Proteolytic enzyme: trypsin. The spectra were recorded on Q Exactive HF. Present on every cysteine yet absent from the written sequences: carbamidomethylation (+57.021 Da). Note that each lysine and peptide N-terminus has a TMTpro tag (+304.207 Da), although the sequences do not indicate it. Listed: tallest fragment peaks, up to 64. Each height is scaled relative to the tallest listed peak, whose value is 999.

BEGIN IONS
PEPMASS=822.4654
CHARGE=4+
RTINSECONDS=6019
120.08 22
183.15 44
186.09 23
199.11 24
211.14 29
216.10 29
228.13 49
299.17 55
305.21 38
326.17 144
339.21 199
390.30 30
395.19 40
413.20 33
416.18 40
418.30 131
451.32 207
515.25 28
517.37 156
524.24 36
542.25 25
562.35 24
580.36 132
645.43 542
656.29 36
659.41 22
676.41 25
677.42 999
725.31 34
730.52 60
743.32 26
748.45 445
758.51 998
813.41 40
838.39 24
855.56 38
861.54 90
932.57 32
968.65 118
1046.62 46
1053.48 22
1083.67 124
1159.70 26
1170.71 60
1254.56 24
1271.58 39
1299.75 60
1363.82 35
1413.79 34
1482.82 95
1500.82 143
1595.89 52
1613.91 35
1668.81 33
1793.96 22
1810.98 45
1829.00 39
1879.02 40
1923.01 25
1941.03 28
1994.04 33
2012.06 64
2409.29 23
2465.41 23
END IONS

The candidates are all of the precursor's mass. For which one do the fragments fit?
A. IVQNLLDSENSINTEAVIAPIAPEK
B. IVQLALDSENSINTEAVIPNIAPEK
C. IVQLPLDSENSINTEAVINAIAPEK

The answer is C, IVQLPLDSENSINTEAVINAIAPEK. b and y ions matched in the spectrum: 9 for A, 10 for B and 22 for C.

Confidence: firm
Labelled peaks:
451.32  y1+
580.36  y2+
677.42  y3+
339.21  y3++
748.45  y4+
861.54  y5+
932.57  y6+
1046.62  y7+
1159.70  y8+
418.30  b1+
517.37  b2+
645.43  b3+
758.51  b4+
855.56  b5+
968.65  b6+
1083.67  b7+
1170.71  b8+
1299.75  b9+
1413.79  b10+
1500.82  b11+
1613.91  b12+
1829.00  b14+
562.35  y2-H2O+
659.41  y3-H2O+
1482.82  b11-H2O+
1595.89  b12-H2O+
1810.98  b14-H2O+
1941.03  b15-NH3+
2012.06  b16-NH3+
2409.29  b20-NH3+
390.30  a1+
730.52  a4+
183.15  internal-LP-CO
186.09  internal-NA
211.14  internal-LP
216.10  internal-NT
228.13  internal-VQ
299.17  internal-INA
326.17  internal-PLD
413.20  internal-PLDS
416.18  internal-NTEA
542.25  internal-PLDSE
656.29  internal-PLDSEN
305.21  cleaved tag